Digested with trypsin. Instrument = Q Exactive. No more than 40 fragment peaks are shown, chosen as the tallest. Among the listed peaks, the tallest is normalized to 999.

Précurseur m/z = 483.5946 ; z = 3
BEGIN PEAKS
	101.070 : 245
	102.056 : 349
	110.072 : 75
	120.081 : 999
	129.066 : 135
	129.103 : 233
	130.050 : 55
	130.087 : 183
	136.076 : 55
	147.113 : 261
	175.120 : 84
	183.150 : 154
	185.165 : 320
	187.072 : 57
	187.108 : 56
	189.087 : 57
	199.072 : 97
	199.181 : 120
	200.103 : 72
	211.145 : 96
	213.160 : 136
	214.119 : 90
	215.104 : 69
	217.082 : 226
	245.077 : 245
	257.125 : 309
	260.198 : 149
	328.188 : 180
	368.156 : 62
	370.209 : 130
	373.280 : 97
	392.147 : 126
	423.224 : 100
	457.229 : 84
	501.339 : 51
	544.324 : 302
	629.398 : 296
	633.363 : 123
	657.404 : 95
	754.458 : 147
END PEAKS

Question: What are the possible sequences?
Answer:
- LVDEFSEGAQLLK (near certain, 99%)

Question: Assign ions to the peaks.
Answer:
  101.070 imm. Q
  102.056 imm. E
  120.081 imm. F
  129.066 int. GA
  129.103 y1-H2O
  130.087 y1-NH3
  147.113 y1
  185.165 a2
  187.072 int. EG
  187.108 int. VD-CO
  189.087 int. SE-CO
  199.072 int. SE-H2O
  200.103 int. AQ
  213.160 b2
  215.104 int. VD
  217.082 int. SE
  245.077 int. DE
  257.125 int. GAQ
  260.198 y2
  328.188 b3
  370.209 int. GAQL
  373.280 y3
  392.147 int. DEF
  457.229 b4
  501.339 y4
  629.398 y6

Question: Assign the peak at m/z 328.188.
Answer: m/z 328.188 represents b3, namely the first 3 residues (LVD), charge 1+.